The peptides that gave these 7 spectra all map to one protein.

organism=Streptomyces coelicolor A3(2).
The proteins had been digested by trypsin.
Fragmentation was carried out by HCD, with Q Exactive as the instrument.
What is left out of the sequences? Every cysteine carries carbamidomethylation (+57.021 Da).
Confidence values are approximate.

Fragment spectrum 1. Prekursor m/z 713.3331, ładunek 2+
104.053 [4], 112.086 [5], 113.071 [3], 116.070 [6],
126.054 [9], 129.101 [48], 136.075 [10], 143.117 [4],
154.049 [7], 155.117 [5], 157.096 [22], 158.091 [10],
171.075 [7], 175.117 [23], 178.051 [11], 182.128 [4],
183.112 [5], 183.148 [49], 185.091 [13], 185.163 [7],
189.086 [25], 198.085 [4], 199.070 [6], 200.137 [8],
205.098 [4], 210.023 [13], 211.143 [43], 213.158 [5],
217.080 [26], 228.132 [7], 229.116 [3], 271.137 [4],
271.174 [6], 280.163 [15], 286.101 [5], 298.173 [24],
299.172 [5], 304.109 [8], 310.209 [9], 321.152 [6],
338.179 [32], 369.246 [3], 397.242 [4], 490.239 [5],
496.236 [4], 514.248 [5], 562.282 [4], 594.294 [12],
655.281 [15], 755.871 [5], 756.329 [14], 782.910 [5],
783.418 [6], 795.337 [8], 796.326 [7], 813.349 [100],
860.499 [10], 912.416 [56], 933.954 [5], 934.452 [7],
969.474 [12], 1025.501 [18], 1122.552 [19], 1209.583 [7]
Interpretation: SESPLVGTGMEYR, 0.99
Assigned peaks:
y_1: 175.117
y_2: 338.179
y_5: 655.281
y_6: 756.329
y_7: 813.349
y_8: 912.416
y_9: 1025.501
y_10: 1122.552
y_11: 1209.583
b_2: 217.080
b_3: 304.109
b_5: 514.248
y_1-NH3: 158.091
y_2-NH3: 321.152
y_7-H2O: 795.337
y_7-NH3: 796.326
b_2-H2O: 199.070
b_3-H2O: 286.101
b_5-H2O: 496.236
a_2: 189.086
VG-CO internal: 129.101
VG internal: 157.096
PL-CO internal: 183.148
SP internal: 185.091
LV-CO internal: 185.163
PL internal: 211.143
LV internal: 213.158
SPL-H2O internal: 280.163
SPL internal: 298.173
PLV internal: 310.209
SPLV internal: 397.242
imm. M: 104.053
imm. R-NH3: 112.086
imm. Y: 136.075

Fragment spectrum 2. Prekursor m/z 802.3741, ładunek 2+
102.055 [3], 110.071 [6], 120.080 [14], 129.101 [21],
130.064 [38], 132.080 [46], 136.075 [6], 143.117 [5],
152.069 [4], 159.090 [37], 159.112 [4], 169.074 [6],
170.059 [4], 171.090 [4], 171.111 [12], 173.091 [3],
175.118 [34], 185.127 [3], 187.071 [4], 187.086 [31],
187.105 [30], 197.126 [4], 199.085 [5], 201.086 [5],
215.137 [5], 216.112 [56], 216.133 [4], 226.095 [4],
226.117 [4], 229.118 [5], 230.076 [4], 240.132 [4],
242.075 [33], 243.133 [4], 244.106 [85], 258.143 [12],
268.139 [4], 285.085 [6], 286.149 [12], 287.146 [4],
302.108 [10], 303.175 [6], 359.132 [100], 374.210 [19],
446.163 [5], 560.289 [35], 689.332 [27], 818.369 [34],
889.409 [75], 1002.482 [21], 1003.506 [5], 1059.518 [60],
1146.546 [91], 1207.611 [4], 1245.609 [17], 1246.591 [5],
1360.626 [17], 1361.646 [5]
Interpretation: GWDVSGLAEEWAQR, 0.98
Assigned peaks:
y_1: 175.118
y_2: 303.175
y_3: 374.210
y_4: 560.289
y_5: 689.332
y_6: 818.369
y_7: 889.409
y_8: 1002.482
y_9: 1059.518
y_10: 1146.546
y_11: 1245.609
y_12: 1360.626
b_2: 244.106
b_3: 359.132
y_2-NH3: 286.149
b_2-H2O: 226.095
a_2: 216.112
GL-CO internal: 143.117
VS-CO internal: 159.112
GL internal: 171.111
AE-CO internal: 173.091
LA internal: 185.127
VS internal: 187.105
AE internal: 201.086
SGL-H2O internal: 240.132
SGL internal: 258.143
imm. E: 102.055
imm. W: 159.090

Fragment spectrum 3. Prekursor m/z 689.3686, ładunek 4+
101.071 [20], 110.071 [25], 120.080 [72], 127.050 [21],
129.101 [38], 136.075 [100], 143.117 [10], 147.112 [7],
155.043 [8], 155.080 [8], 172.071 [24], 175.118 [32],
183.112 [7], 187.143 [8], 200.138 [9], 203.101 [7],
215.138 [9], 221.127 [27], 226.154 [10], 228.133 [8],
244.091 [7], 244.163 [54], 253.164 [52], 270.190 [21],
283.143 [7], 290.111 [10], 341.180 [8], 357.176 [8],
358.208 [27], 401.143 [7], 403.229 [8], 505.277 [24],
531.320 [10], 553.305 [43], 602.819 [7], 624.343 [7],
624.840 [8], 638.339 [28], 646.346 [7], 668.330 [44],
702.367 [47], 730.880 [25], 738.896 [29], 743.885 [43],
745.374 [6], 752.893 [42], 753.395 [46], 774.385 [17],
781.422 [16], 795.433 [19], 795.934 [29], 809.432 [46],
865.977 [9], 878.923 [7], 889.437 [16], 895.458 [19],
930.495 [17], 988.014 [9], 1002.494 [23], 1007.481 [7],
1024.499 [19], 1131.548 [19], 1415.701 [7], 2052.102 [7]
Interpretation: LRPGEPPTREAAQTLLENLYFNPK, 0.99
Assigned peaks:
y_1: 147.112
y_2: 244.163
y_3: 358.208
y_4: 505.277
y_5: 668.330
y_6: 781.422
y_7: 895.458
y_8: 1024.499
b_2: 270.190
b_5: 553.305
b_11²⁺: 602.819
b_12²⁺: 638.339
b_13²⁺: 702.367
b_14²⁺: 752.893
b_15²⁺: 809.432
b_16²⁺: 865.977
b_17²⁺: 930.495
y_1-H2O: 129.101
y_2-H2O: 226.154
y_3-NH3: 341.180
y_8-NH3: 1007.481
b_2-NH3: 253.164
b_3-H2O²⁺: 175.118
b_14-H2O²⁺: 743.885
PG internal: 155.080
TL-CO internal: 187.143
NL-CO internal: 200.138
TL internal: 215.138
NL internal: 228.133
EN internal: 244.091
LEN internal: 357.176
imm. Q: 101.071
imm. F: 120.080
imm. Y: 136.075
b_14²⁺ isotope: 753.395
Apparently also in the isolation window: GNYTFGLTEQVMFHEIDQDKIDR [z=4] - b_2 172.071, y_3 403.229, y_4 531.320, y_5 646.346, y_9 1131.548

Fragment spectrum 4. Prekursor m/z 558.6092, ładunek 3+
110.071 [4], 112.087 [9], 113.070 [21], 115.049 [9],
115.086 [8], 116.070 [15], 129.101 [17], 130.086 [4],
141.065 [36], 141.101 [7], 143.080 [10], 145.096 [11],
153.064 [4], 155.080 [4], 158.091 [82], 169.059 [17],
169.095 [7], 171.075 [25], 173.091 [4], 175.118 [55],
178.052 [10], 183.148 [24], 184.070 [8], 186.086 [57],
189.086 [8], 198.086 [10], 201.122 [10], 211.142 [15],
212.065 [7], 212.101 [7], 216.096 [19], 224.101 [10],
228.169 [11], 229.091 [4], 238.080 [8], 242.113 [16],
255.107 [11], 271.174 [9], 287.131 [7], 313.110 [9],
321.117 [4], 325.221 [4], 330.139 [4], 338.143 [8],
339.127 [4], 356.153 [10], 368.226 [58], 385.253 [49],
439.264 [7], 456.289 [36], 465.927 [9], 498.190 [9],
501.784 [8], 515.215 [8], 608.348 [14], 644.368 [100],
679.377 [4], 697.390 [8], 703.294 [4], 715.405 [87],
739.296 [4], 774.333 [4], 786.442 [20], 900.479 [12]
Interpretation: NASTANTNNAASTAPLR, 0.99
Assigned peaks:
y_1: 175.118
y_3: 385.253
y_4: 456.289
y_6: 644.368
y_7: 715.405
y_8: 786.442
y_9: 900.479
b_2: 186.086
b_8: 774.333
y_2-NH3: 271.174
y_3-NH3: 368.226
y_4-NH3: 439.264
y_7-H2O: 697.390
b_2-NH3: 169.059
b_3-H2O: 255.107
b_4-H2O: 356.153
a_2: 158.091
AA-CO internal: 115.086
AP-CO internal: 141.101
AA internal: 143.080
TA-CO internal: 145.096
TA-H2O internal: 155.080
AP internal: 169.095
ST-H2O internal: 171.075
TA internal: 173.091
PL-CO internal: 183.148
ST internal: 189.086
NT-H2O internal: 198.086
PL internal: 211.142
NT internal: 216.096
NN internal: 229.091
TAN internal: 287.131
NTN internal: 330.139
imm. R-NH3: 112.087

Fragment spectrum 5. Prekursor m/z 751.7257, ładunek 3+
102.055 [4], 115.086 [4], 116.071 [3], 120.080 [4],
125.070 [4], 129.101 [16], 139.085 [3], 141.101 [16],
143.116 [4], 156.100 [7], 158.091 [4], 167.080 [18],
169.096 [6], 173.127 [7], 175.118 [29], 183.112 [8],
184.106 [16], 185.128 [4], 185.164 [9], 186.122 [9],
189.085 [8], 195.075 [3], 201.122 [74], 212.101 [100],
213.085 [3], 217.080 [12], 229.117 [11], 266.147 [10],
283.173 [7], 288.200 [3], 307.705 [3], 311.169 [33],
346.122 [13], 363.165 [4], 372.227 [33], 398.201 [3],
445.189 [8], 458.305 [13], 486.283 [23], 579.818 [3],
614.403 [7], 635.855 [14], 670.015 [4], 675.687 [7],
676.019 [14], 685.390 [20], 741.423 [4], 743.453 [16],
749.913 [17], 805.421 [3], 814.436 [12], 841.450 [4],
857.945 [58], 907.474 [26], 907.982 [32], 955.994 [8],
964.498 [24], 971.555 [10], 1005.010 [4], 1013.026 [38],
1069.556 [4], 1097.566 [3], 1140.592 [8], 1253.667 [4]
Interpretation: DIPNVSEEVLADLDERGIIR, 0.99
Assigned peaks:
y_1: 175.118
y_2: 288.200
y_4: 458.305
y_5: 614.403
y_5²⁺: 307.705
y_6: 743.453
y_6²⁺: 372.227
y_8: 971.555
y_8²⁺: 486.283
y_11²⁺: 635.855
y_12²⁺: 685.390
y_13²⁺: 749.913
y_14²⁺: 814.436
y_15²⁺: 857.945
y_16²⁺: 907.474
y_17²⁺: 964.498
y_18²⁺: 1013.026
y_18³⁺: 675.687
y_19²⁺: 1069.556
b_2: 229.117
y_1-NH3: 158.091
y_7-NH3: 841.450
y_10-NH3: 1140.592
y_11-NH3: 1253.667
y_14-H2O²⁺: 805.421
y_17-NH3²⁺: 955.994
a_2: 201.122
PN-CO internal: 184.106
LA internal: 185.128
SE-CO internal: 189.085
PN internal: 212.101
SE internal: 217.080
PNV internal: 311.169
SEE internal: 346.122
PNVS internal: 398.201
VSEE internal: 445.189
imm. E: 102.055
y_18³⁺ isotope: 676.019
y_16²⁺ isotope: 907.982

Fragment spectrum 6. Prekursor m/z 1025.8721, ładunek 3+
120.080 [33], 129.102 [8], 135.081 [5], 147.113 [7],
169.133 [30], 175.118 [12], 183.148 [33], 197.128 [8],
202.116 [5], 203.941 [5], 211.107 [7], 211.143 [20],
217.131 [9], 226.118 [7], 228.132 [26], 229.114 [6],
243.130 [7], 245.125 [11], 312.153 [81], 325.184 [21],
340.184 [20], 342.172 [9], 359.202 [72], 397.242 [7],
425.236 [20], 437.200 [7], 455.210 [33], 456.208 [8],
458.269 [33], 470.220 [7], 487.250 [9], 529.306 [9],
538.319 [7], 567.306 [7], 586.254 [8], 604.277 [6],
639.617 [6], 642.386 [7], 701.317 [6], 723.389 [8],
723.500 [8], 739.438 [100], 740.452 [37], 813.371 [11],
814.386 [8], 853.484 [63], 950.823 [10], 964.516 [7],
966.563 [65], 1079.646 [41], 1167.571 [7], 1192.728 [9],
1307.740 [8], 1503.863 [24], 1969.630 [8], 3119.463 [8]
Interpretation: INPIEDMPFLEDGTPVDIILNPLAVPSR, 0.99
Assigned peaks:
y_1: 175.118
y_3: 359.202
y_4: 458.269
y_5: 529.306
y_6: 642.386
y_7: 739.438
y_8: 853.484
y_9: 966.563
y_10: 1079.646
y_11: 1192.728
y_12: 1307.740
y_14: 1503.863
b_2: 228.132
b_3: 325.184
b_5: 567.306
b_7: 813.371
y_2-NH3: 245.125
y_3-NH3: 342.172
b_2-NH3: 211.107
PV-CO internal: 169.133
PI-CO internal: 183.148
PV internal: 197.128
PI internal: 211.143
DI internal: 229.114
IE internal: 243.130
PVD internal: 312.153
PIE internal: 340.184
PVDI internal: 425.236
PIED internal: 455.210
PFLE internal: 487.250
PVDII internal: 538.319
imm. F: 120.080

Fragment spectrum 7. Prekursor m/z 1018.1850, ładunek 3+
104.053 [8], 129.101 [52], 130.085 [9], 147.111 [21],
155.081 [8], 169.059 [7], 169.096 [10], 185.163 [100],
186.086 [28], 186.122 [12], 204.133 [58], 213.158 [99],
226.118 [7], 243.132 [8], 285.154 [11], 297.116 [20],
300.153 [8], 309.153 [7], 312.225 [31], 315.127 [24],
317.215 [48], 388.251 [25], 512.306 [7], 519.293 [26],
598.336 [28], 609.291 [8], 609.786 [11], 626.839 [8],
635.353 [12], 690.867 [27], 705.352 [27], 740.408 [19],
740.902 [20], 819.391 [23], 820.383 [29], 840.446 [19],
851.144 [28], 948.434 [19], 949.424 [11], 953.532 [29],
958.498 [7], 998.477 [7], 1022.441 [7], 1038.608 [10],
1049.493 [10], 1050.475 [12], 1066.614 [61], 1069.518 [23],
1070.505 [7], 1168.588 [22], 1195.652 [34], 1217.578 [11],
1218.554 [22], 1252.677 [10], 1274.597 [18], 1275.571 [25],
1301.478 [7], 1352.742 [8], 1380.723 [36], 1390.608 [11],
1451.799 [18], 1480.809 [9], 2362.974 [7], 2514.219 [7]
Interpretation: VIVAEGDRIIEGQVLADGPATENGEMALGK, 0.99
Assigned peaks:
y_1: 147.111
y_2: 204.133
y_3: 317.215
y_4: 388.251
y_5: 519.293
y_7: 705.352
y_8: 819.391
y_9: 948.434
y_10: 1049.493
y_12: 1217.578
y_12²⁺: 609.291
y_13: 1274.597
b_2: 213.158
b_3: 312.225
b_5: 512.306
b_8: 840.446
b_9: 953.532
b_10: 1066.614
b_11: 1195.652
b_11²⁺: 598.336
b_12: 1252.677
b_12²⁺: 626.839
b_13: 1380.723
b_13²⁺: 690.867
b_14²⁺: 740.408
y_1-H2O: 129.101
y_1-NH3: 130.085
y_2-H2O: 186.122
b_19-NH3²⁺: 958.498
a_2: 185.163
a_13: 1352.742
GP internal: 155.081
PA internal: 169.096
GQ internal: 186.086
GPA internal: 226.118
IE internal: 243.132
GQV internal: 285.154
EGQ-H2O internal: 297.116
VAE internal: 300.153
EGQ internal: 315.127
imm. M: 104.053
b_14²⁺ isotope: 740.902

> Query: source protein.
DNA-directed RNA polymerase subunit beta (rpoB, Q9L0L0).

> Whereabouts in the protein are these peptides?
NASTANTNNAASTAPLR (6-22), LRPGEPPTREAAQTLLENLYFNPK (269-292), SESPLVGTGMEYR (607-619), VIVAEGDRIIEGQVLADGPATENGEMALGK (674-703), DIPNVSEEVLADLDERGIIR (758-777), INPIEDMPFLEDGTPVDIILNPLAVPSR (884-911), GWDVSGLAEEWAQR (929-942).

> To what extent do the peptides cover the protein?
Covered: 146 of 1161 residues = 13%.